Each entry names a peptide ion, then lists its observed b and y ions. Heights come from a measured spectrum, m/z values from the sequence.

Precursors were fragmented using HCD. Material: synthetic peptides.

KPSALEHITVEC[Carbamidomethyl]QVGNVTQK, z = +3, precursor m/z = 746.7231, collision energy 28
147.113 / 3 [y1]
226.155 / 2 [b2]
275.171 / 3 [y2]
376.219 / 6 [y3]
382.208 / 8 [b7++]
437.243 / 1 [y8++]
438.751 / 5 [b8++]
475.287 / 1 [y4]
489.274 / 8 [b9++]
497.308 / 1 [b5]
517.258 / 2 [y9++]
538.809 / 3 [b10++]
581.780 / 1 [y10++]
589.330 / 3 [y5]
603.330 / 9 [b11++]
626.351 / 2 [b6]
646.352 / 15 [y6]
681.838 / 1 [y12++]
683.345 / 4 [b12++]
745.420 / 9 [y7]
747.375 / 100 [b13++]
763.410 / 5 [b7]
796.909 / 7 [b14++]
825.419 / 1 [b15++]
873.479 / 4 [y8]
876.494 / 3 [b8]
882.441 / 2 [b16++]
931.975 / 3 [b17++]
977.541 / 1 [b9]
982.499 / 1 [b18++]
1007.007 / 2 [y18++]
1033.510 / 7 [y9]
1046.528 / 1 [b19++]
1055.533 / 5 [y19++]
1076.610 / 1 [b10]
1162.552 / 7 [y10]
1205.652 / 1 [b11]
1261.620 / 2 [y11]
1362.668 / 4 [y12]
1365.683 / 1 [b12]

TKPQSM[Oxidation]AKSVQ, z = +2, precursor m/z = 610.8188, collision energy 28
147.076 / 16 [y1]
230.150 / 26 [b2]
246.145 / 4 [y2]
333.177 / 1 [y3]
444.734 / 1 [b8++]
461.272 / 2 [y4]
488.250 / 3 [b9++]
496.247 / 100 [y9++]
532.309 / 2 [y5]
537.784 / 7 [b10++]
560.295 / 4 [y10++]
679.344 / 2 [y6]
766.376 / 8 [y7]
888.461 / 3 [b8]
894.435 / 2 [y8]
975.493 / 2 [b9]
991.488 / 47 [y9]
1074.561 / 5 [b10]

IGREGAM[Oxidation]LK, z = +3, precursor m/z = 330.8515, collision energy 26
147.113 / 12 [y1]
260.197 / 5 [y2]
366.179 / 1 [b7++]
407.232 / 71 [y3]
410.721 / 1 [y7++]
439.232 / 100 [y8++]
535.291 / 1 [y5]
584.315 / 2 [b6]
664.333 / 1 [y6]
731.350 / 8 [b7]

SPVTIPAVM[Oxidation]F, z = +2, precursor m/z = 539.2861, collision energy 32
166.086 / 100 [y1]
313.122 / 91 [y2]
385.208 / 39 [b4]
498.292 / 41 [b5]
580.280 / 47 [y5]
666.382 / 48 [b7]
765.451 / 41 [b8]